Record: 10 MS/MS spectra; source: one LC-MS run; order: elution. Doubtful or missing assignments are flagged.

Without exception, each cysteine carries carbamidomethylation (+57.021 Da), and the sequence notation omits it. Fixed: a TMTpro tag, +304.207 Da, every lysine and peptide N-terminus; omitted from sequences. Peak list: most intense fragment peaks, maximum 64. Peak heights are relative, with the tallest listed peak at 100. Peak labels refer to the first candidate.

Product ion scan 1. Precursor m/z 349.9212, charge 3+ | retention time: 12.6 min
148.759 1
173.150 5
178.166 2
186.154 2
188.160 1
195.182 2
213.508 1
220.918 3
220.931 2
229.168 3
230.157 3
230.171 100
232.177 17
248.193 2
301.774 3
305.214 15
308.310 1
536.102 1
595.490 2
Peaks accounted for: no ion series assigned
Proposed peptides: unassigned
Neutral mass: 1046.742 Da

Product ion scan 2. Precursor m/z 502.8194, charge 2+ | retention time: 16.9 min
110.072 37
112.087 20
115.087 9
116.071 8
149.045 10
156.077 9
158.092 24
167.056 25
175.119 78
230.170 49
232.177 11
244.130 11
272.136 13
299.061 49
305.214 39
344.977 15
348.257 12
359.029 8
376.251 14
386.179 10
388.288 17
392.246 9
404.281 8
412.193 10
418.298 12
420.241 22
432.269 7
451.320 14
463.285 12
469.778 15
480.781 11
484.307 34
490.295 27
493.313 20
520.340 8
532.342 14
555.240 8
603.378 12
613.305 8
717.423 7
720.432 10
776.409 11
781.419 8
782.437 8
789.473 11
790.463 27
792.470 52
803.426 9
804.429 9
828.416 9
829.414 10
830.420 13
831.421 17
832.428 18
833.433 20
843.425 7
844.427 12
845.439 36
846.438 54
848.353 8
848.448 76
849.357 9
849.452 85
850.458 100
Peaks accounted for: no ion series assigned
Proposed peptides: no reliable match
Neutral mass: 1003.624 Da

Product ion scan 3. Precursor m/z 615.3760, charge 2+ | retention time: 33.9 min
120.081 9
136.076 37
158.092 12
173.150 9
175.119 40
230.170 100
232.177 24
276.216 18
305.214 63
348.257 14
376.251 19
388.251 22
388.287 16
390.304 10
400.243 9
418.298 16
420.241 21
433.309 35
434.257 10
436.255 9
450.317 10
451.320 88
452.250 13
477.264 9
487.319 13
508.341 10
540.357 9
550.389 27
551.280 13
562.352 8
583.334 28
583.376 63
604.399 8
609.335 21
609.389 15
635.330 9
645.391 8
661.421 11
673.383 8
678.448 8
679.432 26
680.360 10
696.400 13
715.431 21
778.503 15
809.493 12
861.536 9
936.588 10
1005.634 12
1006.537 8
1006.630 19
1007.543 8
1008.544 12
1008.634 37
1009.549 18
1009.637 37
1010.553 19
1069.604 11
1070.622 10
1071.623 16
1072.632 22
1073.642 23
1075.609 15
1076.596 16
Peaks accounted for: no ion series assigned
Proposed peptides: unidentified
Neutral mass: 1228.737 Da

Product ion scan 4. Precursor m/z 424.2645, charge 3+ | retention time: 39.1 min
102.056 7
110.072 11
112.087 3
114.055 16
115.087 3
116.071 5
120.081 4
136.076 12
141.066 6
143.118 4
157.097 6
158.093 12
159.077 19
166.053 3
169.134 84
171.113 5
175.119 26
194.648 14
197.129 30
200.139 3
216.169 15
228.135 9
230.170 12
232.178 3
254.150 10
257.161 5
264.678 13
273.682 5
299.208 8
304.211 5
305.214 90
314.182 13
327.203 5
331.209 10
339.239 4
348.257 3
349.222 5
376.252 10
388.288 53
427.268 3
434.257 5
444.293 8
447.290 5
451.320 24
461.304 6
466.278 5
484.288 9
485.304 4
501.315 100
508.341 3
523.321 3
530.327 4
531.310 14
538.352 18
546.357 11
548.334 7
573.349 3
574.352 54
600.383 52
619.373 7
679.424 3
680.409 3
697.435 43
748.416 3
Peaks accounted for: no ion series assigned
Proposed peptides: no reliable match
Neutral mass: 1269.772 Da

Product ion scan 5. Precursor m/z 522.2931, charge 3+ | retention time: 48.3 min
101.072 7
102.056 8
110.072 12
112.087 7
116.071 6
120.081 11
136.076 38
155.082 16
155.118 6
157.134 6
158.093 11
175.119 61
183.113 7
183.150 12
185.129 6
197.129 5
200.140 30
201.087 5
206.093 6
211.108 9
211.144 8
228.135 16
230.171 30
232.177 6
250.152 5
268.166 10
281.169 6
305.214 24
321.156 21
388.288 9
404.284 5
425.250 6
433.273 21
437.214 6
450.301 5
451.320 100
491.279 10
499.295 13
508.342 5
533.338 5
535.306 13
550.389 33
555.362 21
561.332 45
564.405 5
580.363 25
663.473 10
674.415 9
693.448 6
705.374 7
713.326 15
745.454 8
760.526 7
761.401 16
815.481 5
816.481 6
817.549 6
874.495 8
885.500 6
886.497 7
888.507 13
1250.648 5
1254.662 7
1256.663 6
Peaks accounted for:
ion	m/z
y1	175.12
b2	433.27
b3	561.33
b4	674.42
y1-17	158.09
y7-18(2+)	437.21
a3	533.34
immonium Q	101.07
immonium E	102.06
immonium R-17	112.09
intact tag	305.21
Proposed peptides:
1. AGQIVRENAM(ox)R | outside chance
Neutral mass: 1563.857 Da

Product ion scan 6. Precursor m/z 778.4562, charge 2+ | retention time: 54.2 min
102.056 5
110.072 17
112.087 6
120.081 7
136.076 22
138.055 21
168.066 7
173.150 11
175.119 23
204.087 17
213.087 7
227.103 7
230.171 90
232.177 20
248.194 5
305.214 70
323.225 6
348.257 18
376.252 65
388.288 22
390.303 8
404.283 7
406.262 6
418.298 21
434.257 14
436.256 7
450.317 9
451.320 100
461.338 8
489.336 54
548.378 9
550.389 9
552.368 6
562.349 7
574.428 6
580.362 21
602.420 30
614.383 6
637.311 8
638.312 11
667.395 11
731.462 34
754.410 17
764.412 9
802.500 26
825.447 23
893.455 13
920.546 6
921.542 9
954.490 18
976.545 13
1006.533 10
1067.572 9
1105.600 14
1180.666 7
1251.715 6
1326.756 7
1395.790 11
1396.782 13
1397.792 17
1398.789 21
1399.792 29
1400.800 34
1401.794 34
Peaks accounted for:
ion	m/z
y1	451.32
y2	550.39
b1	418.30
b3	562.35
b5	764.41
b6	893.46
b7	1006.53
b8	1105.60
a1	390.30
immonium E	102.06
intact tag	305.21
Proposed peptides:
1. LSGSDELVK | favoured
2. AIEITGSEK | outside chance
Neutral mass: 1554.898 Da

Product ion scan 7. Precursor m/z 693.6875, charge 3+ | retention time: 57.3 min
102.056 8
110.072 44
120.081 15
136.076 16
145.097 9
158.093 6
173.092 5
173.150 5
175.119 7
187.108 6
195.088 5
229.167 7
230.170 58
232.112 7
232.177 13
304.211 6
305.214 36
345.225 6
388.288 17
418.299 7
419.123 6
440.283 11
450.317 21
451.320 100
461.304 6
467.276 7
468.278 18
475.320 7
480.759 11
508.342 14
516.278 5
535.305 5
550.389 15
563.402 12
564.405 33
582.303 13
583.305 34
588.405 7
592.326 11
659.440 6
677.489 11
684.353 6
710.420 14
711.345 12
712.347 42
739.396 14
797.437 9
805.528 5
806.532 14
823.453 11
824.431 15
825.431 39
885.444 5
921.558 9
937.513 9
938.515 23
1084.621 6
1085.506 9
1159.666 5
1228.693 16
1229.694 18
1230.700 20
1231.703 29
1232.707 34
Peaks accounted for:
ion	m/z
y1	175.12
y3	345.23
b4	823.45
b5(2+)	480.76
b6(2+)	516.28
y1-17	158.09
y9-64	885.44
immonium E	102.06
immonium H	110.07
immonium F	120.08
intact tag	305.21
Proposed peptides:
1. ELFEHAVSM(ox)APSDAVR | outside chance
2. YDGWNEDSWGIK as its M+1 isotope | outside chance
Neutral mass: 2078.041 Da

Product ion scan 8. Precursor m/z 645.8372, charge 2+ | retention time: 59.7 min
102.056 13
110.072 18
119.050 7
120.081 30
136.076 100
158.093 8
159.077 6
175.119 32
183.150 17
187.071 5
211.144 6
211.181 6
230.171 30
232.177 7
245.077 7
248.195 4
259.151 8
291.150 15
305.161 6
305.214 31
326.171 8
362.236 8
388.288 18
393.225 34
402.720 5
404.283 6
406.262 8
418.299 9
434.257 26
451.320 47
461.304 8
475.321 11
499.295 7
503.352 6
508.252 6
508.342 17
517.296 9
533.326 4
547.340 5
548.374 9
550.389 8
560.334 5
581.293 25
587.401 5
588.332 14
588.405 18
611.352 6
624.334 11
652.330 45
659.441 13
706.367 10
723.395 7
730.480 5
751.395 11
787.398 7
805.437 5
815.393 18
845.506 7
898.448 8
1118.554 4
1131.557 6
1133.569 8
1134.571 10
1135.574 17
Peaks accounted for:
ion	m/z
y1	175.12
y3	393.23
y4	508.25
b1	406.26
b5	898.45
y1-17	158.09
y2-17	305.16
immonium E	102.06
immonium F	120.08
intact tag	305.21
Proposed peptides:
1. TTFEDAFR | uncertain
Neutral mass: 1289.660 Da

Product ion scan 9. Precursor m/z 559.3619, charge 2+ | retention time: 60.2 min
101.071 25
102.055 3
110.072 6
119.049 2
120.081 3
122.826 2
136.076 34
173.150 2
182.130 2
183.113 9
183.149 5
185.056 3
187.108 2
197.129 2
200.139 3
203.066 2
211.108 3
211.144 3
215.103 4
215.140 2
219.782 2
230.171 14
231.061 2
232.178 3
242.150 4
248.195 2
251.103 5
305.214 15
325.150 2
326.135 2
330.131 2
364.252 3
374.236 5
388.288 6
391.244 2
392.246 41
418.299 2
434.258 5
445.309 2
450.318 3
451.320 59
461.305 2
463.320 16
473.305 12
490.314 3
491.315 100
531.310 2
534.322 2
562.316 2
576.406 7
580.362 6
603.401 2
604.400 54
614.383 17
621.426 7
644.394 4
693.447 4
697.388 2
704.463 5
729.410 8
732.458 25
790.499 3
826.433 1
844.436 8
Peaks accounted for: no ion series assigned
Proposed peptides: no peptide assigned
Neutral mass: 1116.709 Da

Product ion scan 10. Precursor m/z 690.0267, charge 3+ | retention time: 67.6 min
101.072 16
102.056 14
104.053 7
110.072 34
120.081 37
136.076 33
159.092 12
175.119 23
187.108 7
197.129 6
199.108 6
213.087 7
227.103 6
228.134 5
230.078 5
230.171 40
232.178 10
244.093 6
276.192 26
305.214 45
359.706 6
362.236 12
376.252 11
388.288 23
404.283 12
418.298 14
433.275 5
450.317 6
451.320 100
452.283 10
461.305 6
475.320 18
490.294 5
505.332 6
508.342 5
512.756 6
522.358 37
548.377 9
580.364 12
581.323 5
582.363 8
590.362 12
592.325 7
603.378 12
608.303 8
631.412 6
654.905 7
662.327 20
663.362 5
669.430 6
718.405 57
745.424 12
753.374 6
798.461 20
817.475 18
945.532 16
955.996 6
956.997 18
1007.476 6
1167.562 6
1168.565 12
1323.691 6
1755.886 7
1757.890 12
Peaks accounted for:
ion	m/z
y1	451.32
y2	582.36
y3	745.42
b1	452.28
b2	581.32
b4	753.37
b6(2+)	512.76
b9(2+)	662.33
b6-17	1007.48
immonium E	102.06
immonium M	104.05
immonium F	120.08
immonium Y	136.08
intact tag	305.21
Proposed peptides:
1. FEGDRDLADYMK | probable
Mods: only the fixed ones
Monoisotopic mass: 2067.0592 Da
Neutral mass: 2067.058 Da

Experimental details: The analysed material came from Arabidopsis thaliana. Protein cleavage by trypsin. Which instrument and fragmentation? Q Exactive HF and HCD.